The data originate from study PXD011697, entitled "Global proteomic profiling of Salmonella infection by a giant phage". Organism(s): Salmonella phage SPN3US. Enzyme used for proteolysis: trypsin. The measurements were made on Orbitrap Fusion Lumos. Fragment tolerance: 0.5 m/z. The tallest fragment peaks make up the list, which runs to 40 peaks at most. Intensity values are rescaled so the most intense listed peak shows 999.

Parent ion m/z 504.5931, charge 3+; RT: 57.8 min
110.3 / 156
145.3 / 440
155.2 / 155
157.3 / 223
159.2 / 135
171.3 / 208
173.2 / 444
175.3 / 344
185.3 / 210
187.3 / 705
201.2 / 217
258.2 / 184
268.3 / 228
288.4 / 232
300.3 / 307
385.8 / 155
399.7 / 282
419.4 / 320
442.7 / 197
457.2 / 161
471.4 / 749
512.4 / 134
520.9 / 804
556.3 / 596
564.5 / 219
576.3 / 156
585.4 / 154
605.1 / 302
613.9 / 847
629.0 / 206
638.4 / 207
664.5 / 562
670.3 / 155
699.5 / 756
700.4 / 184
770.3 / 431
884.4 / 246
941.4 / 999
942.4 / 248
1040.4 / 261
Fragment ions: 175.3 y1 +R; 288.4 y2 +L; 419.4 y3 +M; 556.3 y4 +H; 699.5 y5 +E[Methyl]; 770.3 y6 +A; 385.8 y6++; 884.4 y7 +N; 442.7 y7++; 941.4 y8 +G; 471.4 y8++; 1040.4 y9 +V; 520.9 y9++; 585.4 y10++ +E; 613.9 y11++ +G; 670.3 y12++ +L; 173.2 b2 +AT; 157.3 y1-H2O; 576.3 y10-H2O++; 155.2 b2-H2O; 268.3 b3-H2O; 258.2 a3; 110.3 immonium H; 700.4 y5 13C; 942.4 y8 13C
Sequences that fit:
1. ATLGEVGNAE[Methyl]HMLR: high, 90%
Modified residues: methylation on E10 | Mass error: +0.8 ppm | Share of listed intensity explained: 68% | Backbone bonds with an ion: 12 of 13 | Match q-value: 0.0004 | Order taken from the database: A1-T2